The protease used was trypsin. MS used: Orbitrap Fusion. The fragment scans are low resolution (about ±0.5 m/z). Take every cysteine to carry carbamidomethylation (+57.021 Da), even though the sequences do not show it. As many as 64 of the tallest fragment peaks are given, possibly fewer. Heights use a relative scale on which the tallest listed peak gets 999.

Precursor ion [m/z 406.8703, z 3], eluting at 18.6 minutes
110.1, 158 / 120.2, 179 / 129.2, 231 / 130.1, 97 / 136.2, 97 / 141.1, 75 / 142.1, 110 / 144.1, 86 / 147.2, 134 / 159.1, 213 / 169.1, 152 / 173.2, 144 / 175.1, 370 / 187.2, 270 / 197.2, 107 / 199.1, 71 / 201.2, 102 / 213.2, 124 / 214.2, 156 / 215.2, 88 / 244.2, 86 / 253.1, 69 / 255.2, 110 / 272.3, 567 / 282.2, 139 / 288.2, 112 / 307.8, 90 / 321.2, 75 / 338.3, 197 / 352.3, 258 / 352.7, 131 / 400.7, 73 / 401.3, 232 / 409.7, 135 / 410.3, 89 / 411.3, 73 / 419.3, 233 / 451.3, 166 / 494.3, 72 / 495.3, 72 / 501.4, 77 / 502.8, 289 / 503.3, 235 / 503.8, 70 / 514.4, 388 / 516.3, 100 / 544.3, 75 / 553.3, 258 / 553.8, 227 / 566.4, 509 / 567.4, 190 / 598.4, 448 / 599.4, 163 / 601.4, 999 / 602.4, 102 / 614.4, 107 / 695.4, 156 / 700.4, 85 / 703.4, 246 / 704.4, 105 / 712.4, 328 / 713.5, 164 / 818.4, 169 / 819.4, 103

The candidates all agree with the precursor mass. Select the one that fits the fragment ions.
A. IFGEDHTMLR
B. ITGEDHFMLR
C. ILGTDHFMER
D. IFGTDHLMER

Selected: B, ITGEDHFMLR. Match counts for b and y ions: 7 for A, 16 for B, 2 for C and 5 for D.

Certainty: 99%
Annotation: imm. H (110.1) | imm. F (120.2) | y1 (175.1) | a2 (187.2) | b2-H2O (197.2) | a3 (244.2) | b3 (272.3) | y2 (288.2) | y5^2+ (352.3) | y6^2+ (409.7) | y3 (419.3) | y8^2+ (502.8) | b5 (516.3) | y9-H2O^2+ (544.3) | y9^2+ (553.3) | y4 (566.4) | y4 isotope (567.4) | y5 (703.4) | y5 isotope (704.4) | y6 (818.4) | y6 isotope (819.4)